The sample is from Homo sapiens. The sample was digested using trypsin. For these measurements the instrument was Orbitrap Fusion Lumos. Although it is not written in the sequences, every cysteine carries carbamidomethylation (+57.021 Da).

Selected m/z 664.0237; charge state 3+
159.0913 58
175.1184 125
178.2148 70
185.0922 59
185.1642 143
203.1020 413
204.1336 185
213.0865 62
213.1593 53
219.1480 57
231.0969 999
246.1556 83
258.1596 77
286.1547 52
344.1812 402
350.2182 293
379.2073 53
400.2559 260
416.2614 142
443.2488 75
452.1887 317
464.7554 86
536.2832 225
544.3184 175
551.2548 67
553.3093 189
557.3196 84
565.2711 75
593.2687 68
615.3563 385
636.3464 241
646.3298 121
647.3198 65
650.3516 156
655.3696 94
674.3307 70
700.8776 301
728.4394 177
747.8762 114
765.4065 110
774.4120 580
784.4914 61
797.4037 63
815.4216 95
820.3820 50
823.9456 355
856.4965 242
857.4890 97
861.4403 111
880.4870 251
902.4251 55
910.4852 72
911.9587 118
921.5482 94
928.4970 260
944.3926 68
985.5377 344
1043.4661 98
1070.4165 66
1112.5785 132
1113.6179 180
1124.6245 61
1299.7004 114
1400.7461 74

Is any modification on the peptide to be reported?
Negative.

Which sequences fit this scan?
TEIVFTGEKEQLAQAVAR
Conf.: 99%
Competing matches: none found

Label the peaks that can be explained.
175.12 is y1; 185.16 is int(IV-28); 203.10 is a2; 213.09 is b2-18; 213.16 is int(IV); 231.10 is b2; 246.16 is y2; 344.18 is b3; 416.26 is y4; 443.25 is b4; 544.32 is y5; 557.32 is y10(2+); 615.36 is y6; 650.35 is y12(2+); 700.88 is y13(2+); 728.44 is y7; 765.41 is y14-18(2+); 774.41 is y14(2+); 823.95 is y15(2+); 856.50 is y8; 880.49 is y16(2+); 985.54 is y9; 1299.70 is y12; 1400.75 is y13

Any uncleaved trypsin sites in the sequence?
1, located after K9.